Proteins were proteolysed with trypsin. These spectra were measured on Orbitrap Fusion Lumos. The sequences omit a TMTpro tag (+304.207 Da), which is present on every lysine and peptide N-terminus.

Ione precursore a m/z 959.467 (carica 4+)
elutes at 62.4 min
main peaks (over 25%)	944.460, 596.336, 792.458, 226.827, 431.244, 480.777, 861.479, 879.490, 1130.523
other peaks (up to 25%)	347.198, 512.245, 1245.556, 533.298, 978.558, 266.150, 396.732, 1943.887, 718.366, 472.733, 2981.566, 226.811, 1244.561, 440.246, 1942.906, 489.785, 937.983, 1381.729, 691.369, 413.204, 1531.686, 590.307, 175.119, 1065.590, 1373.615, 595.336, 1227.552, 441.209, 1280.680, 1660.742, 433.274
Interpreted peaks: 175.119 = y1; 590.307 = y5; 718.366 = y6; 944.460 = y8; 472.733 = y8(2+); 1130.523 = y10; 1244.561 = y11; 1942.906 = y18; 433.274 = b2; 596.336 = b3; 792.458 = b5; 879.490 = b6; 978.558 = b7; 1065.590 = b8; 1280.680 = b11; 1381.729 = b12; 861.479 = b6-H2O; 413.204 = int PSVE; 441.209 = int PAASN; 512.245 = int PAASNA
Call: AGYPVSVSSGATPAASNAPSVESAQNGEPEQGNMLR, probability 0.90
Modifications: only the fixed ones
Formula: C154[13C]7H257N45[15N]2O59S
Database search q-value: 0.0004
Order taken from the database: A1-G2, P4-V5, S9-A11, P13-A18, P19-Q25, G27-E28, P29-E30, G32-L35